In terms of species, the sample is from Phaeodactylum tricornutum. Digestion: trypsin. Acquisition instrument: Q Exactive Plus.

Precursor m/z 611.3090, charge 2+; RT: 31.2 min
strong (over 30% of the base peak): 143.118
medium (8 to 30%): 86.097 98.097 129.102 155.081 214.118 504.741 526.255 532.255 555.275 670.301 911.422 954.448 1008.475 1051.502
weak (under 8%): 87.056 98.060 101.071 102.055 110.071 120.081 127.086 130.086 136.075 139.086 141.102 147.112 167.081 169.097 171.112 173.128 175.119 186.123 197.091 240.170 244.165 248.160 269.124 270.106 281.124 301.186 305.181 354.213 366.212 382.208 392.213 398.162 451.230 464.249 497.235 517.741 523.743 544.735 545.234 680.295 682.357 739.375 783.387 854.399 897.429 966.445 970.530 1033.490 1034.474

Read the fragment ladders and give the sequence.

Neutral mass 1220.603 Da (precursor m/z 611.3090, 2+).

y ions: C-terminus first, starting mass water plus a proton (19.018):
y1 147.112: +128.094 = K
y2 248.160: +101.048 = T
y3 305.181: +57.021 = G
y4 392.213: +87.032 = S
y5 555.275: +163.062 = Y
y6 670.301: +115.026 = D
y7 783.387: +113.086 = L/I
y8 897.429: +114.042 = N
y9 954.448: +57.019 = G
y10 1051.502: +97.054 = P
Beyond the last y ion, up to the whole peptide (MH+): 170.11 = L/I with the terminal +57.02

Matched to (cam)-LPGNIDYSGTK, 1220.604 Da calc. Caveat: nothing in these steps tells L from I.

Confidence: 0.90
Annotation: 86.097 [imm L/I] | 87.056 [imm N] | 127.086 [internal PG-CO] | 129.102 [y1-H2O] | 130.086 [y1-NH3] | 136.075 [imm Y] | 143.118 [a1] | 147.112 [y1] | 155.081 [internal PG] | 171.112 [b1] | 240.170 [a2] | 248.160 [y2] | 269.124 [internal PGN] | 305.181 [y3] | 382.208 [internal PGNI] | 392.213 [y4] | 497.235 [internal PGNID] | 517.741 [y10-NH3++] | 526.255 [y10++] | 555.275 [y5] | 670.301 [y6] | 783.387 [y7] | 897.429 [y8] | 954.448 [y9] | 1033.490 [y10-H2O] | 1034.474 [y10-NH3] | 1051.502 [y10]